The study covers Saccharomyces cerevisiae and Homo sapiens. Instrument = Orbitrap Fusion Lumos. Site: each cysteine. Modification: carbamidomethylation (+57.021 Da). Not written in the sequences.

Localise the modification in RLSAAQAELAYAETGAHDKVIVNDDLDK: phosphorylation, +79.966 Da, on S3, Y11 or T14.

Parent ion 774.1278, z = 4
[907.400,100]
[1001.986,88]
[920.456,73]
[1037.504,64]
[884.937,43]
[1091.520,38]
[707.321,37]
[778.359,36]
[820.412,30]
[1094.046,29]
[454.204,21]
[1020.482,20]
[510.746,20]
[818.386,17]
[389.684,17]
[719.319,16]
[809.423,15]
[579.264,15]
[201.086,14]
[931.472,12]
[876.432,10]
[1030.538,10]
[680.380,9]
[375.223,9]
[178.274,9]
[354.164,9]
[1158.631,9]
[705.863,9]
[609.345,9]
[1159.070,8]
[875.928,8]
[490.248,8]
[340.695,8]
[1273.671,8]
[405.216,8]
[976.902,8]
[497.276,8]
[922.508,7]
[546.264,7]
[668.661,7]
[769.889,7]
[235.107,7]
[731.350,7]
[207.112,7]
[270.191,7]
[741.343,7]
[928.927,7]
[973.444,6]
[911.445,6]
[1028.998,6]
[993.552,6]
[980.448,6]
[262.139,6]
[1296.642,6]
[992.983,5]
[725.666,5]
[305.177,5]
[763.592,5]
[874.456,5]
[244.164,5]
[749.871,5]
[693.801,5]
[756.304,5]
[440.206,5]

Judged by b8 at 907.400, y18++ at 1001.986 and y19++ at 1037.504, the fit is to S3 and not to Y11. b8 at 907.400, y17++ at 920.456 and y18++ at 1001.986 can be matched with the modification on S3, but not with it on T14. The answer is S3, corresponding to RLS(+79.97)AAQAELAYAETGAHDKVIVNDDLDK.

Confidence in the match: firm
Labelled peaks:
internal AE: 201.09
internal AY-CO: 207.11
internal AY: 235.11
y2: 262.14
b2: 270.19
b6-H3PO4++: 305.18
b7-H3PO4++: 340.70
b6++: 354.16
y3: 375.22
b7++: 389.68
b8-H3PO4++: 405.22
b8++: 454.20
y4: 490.25
b10-H3PO4++: 497.28
b9++: 510.75
b10++: 546.26
b5: 579.26
b6-H3PO4: 609.35
b7-H3PO4: 680.38
y12++: 705.86
b6: 707.32
y6: 719.32
y14++: 769.89
b7: 778.36
b8-H3PO4: 809.42
y7: 818.39
y15++: 820.41
y16-H2O++: 875.93
y16-H2O++ isotope: 876.43
y16++: 884.94
b8: 907.40
y17-H2O++: 911.45
y17++: 920.46
b9-H3PO4: 922.51
y8: 931.47
y18-H2O++: 992.98
b10-H3PO4: 993.55
y18++: 1001.99
b9: 1020.48
y19-NH3++: 1029.00
y9: 1030.54
y19++: 1037.50
b10: 1091.52
y20++: 1094.05
y10: 1158.63